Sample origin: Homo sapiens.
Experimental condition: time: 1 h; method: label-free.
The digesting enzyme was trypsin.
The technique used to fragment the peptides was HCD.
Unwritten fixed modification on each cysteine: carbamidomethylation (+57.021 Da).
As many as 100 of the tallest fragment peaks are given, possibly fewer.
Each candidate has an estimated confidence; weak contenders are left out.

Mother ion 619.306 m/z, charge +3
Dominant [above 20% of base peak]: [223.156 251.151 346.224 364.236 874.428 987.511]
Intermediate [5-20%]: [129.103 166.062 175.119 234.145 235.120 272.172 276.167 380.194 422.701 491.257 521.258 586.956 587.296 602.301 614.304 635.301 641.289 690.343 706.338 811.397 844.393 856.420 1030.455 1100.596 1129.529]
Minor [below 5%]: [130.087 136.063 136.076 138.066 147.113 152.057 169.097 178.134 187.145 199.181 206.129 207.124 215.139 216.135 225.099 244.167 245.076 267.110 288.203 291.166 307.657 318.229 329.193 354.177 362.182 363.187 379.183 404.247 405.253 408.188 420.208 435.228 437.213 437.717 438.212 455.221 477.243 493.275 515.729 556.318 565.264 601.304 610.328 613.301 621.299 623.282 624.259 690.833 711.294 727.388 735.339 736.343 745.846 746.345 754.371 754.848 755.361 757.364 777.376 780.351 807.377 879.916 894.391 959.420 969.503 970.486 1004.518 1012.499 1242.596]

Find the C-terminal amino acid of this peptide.
R, that is, arginine.

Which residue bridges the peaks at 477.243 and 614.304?
With a residue mass of 137.059, histidine (H) matches the gap of 137.061.

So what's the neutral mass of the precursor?
1854.896 Da, the result of (m/z minus 1.00728) times 3.

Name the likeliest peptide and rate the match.
PHLEHLVADSHESTQR [99%]

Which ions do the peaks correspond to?
175.119 -> y1; 207.124 -> a2; 235.120 -> b2; 307.657 -> b5 2+; 379.183 -> y6 2+; 422.701 -> y7 2+; 477.243 -> b4; 491.257 -> y4; 515.729 -> y9 2+; 565.264 -> y10 2+; 586.956 -> y15 3+; 602.301 -> y5-H2O; 613.301 -> prec-H2O 3+; 614.304 -> b5; 690.343 -> y12 2+; 727.388 -> b6; 745.846 -> y13-H2O 2+; 746.345 -> y13-NH3 2+; 754.848 -> y13 2+; 757.364 -> y6; 777.376 -> b14 2+; 811.397 -> y14 2+; 844.393 -> y7; 879.916 -> y15 2+; 959.420 -> y8; 1030.455 -> y9; 1129.529 -> y10; 1242.596 -> y11